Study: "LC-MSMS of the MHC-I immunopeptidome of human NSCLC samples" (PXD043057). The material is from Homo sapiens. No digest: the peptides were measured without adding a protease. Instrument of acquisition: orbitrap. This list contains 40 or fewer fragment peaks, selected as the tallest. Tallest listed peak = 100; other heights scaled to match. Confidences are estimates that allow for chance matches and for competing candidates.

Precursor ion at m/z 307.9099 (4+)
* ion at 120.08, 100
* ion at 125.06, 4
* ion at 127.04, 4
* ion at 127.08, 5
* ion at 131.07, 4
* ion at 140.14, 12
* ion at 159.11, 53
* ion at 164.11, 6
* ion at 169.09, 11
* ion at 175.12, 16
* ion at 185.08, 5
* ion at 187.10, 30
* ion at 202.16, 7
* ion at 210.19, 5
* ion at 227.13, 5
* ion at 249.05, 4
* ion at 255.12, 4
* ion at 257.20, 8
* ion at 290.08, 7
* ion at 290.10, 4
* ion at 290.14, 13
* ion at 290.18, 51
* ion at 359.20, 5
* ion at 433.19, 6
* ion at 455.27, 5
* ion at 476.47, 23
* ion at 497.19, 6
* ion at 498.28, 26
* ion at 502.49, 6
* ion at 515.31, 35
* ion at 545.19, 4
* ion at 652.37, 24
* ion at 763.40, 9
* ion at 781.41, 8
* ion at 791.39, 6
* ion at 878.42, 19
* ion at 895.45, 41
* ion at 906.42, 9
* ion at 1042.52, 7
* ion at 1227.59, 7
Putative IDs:
#1 SVFNEHPSRR | confident, 99%
Molecular formula: C52H81N19O16
Calculated monoisotopic mass: 1227.6109 Da
Precursor error: -0.3 ppm
From protein: LIX1-like protein (LIX1L, Q8IVB5)
Location: 172-181
Taxon: Homo sapiens
Ion assignments: 120.08 -> F immonium, 159.11 -> a2, 175.12 -> y1, 498.28 -> y4-NH3, 515.31 -> y4, 652.37 -> y5, 763.40 -> y6-H2O, 781.41 -> y6, 878.42 -> y7-NH3, 895.45 -> y7, 1042.52 -> y8